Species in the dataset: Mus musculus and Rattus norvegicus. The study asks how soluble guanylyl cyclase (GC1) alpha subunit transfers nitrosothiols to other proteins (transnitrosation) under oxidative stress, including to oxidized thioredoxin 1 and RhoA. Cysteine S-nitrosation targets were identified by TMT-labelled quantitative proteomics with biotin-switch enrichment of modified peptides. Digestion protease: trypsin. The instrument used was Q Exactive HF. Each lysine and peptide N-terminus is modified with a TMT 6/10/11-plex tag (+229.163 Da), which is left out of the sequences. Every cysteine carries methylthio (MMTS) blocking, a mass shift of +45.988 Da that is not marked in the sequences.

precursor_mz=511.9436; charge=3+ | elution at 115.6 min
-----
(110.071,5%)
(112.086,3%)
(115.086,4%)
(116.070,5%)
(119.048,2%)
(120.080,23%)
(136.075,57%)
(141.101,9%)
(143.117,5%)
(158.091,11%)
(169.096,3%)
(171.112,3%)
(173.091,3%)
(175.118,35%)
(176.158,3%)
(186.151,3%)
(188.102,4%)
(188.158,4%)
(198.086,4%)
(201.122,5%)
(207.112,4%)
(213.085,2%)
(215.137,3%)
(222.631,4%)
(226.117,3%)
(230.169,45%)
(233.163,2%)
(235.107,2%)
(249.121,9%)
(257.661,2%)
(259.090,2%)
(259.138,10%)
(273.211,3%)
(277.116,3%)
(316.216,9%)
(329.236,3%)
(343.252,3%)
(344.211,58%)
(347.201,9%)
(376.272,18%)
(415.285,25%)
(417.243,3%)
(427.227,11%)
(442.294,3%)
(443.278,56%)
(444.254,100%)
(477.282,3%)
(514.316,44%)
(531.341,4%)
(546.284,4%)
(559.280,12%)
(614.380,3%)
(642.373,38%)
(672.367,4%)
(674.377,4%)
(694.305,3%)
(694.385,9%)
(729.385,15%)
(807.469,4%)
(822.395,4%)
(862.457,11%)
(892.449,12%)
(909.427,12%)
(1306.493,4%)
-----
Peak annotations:
mz,ion
112.09,imm(R-NH3)
136.08,imm(Y)
141.10,int PA-CO
143.12,int VA-CO
158.09,y1-NH3
169.10,int PA
171.11,int VA
173.09,int AT
175.12,y1
213.09,int DP
222.63,y4²⁺
230.17,whole tag
259.14,y2-NH3
316.22,a1
344.21,b1
347.20,y3
415.29,a2
427.23,y4-NH3
443.28,b2
444.25,y4
514.32,b3
559.28,y5
614.38,a4
642.37,b4
672.37,y6
729.39,y7
862.46,b6
892.45,y8
First choice: NVAQYGLDPATR
Confidence in the match: very high
Modified residues: only the fixed ones | Chemical formula: C64[13C]4H109N18[15N]O21 | Calculated mass: 1532.8150 Da | Share of listed intensity explained: 77% | Cleavages seen: 10 of 11 | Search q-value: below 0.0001 | Neutral mass: 1532.809 Da